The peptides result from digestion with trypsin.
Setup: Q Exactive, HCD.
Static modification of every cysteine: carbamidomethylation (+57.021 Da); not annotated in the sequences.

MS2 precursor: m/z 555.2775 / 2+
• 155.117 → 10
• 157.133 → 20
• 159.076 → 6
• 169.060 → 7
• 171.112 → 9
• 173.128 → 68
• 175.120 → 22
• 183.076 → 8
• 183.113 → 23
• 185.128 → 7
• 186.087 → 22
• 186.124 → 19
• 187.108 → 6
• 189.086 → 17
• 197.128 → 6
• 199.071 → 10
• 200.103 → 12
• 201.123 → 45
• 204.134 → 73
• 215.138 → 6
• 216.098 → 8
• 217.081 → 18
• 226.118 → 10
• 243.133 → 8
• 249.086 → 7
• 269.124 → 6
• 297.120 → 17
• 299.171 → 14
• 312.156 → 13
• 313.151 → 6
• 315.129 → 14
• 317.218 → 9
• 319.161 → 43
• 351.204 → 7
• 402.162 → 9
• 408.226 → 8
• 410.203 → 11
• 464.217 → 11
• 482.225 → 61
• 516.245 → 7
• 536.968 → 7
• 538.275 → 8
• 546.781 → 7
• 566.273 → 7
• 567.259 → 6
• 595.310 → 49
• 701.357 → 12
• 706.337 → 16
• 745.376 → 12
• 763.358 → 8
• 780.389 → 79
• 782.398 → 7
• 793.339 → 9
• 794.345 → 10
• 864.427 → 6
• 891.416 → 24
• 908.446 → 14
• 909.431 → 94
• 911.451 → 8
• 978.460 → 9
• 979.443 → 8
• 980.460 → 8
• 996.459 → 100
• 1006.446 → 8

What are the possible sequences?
{"LSEGQLYDGK": "confident, 99%"}

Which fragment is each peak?
y2: 204.134
y3: 319.161
y4: 482.225
y5: 595.310
y7: 780.389
y8: 909.431
y9: 996.459
b2: 201.123
y2-H2O: 186.124
y2-NH3: 187.108
y4-H2O: 464.217
y6-NH3: 706.337
y7-NH3: 763.358
y8-H2O: 891.416
y9-H2O: 978.460
y9-NH3: 979.443
b2-H2O: 183.113
b3-H2O: 312.156
a2: 173.128
GQ internal: 186.087
SE-CO internal: 189.086
SE-H2O internal: 199.071
SE internal: 217.081
EGQ-H2O internal: 297.120
GQL internal: 299.171
EGQ internal: 315.129
SEGQ internal: 402.162

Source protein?
Protein TIC 55, chloroplastic (LOC104221378, A0A1U7VWH9, Nicotiana sylvestris), residues 150 to 159; the same sequence is also encoded elsewhere (other genes: 1).